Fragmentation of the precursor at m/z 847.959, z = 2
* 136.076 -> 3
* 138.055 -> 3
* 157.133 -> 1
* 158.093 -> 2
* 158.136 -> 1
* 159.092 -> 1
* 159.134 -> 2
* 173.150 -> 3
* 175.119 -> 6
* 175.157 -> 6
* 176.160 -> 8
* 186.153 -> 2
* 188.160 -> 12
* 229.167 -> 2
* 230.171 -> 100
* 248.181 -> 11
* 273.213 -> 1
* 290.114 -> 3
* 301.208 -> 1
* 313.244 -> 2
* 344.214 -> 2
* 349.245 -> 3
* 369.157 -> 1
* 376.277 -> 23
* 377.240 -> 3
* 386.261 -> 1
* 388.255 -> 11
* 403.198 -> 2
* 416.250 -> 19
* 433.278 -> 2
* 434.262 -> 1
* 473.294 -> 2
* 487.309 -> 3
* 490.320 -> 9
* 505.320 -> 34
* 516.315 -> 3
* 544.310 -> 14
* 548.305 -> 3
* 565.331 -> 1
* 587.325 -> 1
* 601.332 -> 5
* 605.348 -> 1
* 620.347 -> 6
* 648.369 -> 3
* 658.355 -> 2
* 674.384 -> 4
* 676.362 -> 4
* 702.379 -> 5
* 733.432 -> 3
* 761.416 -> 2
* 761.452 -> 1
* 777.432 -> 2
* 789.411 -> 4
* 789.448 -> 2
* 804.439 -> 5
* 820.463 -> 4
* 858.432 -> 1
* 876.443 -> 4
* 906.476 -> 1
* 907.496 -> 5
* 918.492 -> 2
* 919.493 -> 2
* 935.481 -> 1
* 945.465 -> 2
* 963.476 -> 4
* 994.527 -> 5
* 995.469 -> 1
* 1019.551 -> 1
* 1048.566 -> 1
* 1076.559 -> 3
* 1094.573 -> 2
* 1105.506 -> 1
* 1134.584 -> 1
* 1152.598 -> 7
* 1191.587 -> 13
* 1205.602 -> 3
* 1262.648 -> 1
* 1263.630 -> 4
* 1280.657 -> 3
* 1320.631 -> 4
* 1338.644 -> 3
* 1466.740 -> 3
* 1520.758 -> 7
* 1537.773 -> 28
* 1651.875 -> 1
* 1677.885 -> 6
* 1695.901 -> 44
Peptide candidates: {"[TMT6plex]-FGNQLESAENK[TMT6plex]": "99%"}
Mods: a TMT 6/10/11-plex tag on the N-terminus and a TMT 6/10/11-plex tag on K11 | Elemental formula: C68[13C]8H121N17[15N]2O24 | Calculated mass: 1693.9041 Da | Matched intensity: 36% | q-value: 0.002 | Precursor neutral mass: 1693.903 Da
Fragment annotation: 230.171 = cleaved tag | 349.245 = a1+ | 376.277 = y1+ | 377.240 = b1+ | 416.250 = b2-H2O+ | 434.262 = b2+ | 473.294 = y2-NH3+ | 490.320 = y2+ | 548.305 = b3+ | 648.369 = a4+ | 658.355 = b4-H2O+ | 676.362 = b4+ | 761.452 = a5+ | 777.432 = y5+ | 789.448 = b5+ | 906.476 = y6+ | 918.492 = b6+ | 919.493 = b6+ isotope | 1019.551 = y7+ | 1048.566 = a8+ | 1076.559 = b8+ | 1205.602 = b9+

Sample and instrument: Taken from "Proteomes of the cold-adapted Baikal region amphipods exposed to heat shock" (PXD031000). Experimental condition: organism: Eulimnogammarus verrucosus; material: whole body; mixed conditions: heat shock (24.6 °C, 24 h), control 6 °C before and after exposition, pooled reference. Proteolysis: trypsin. The measurements were made on Q Exactive. The peak lists were processed by MaxQuant, which moves fragments of known charge to their 1+ m/z.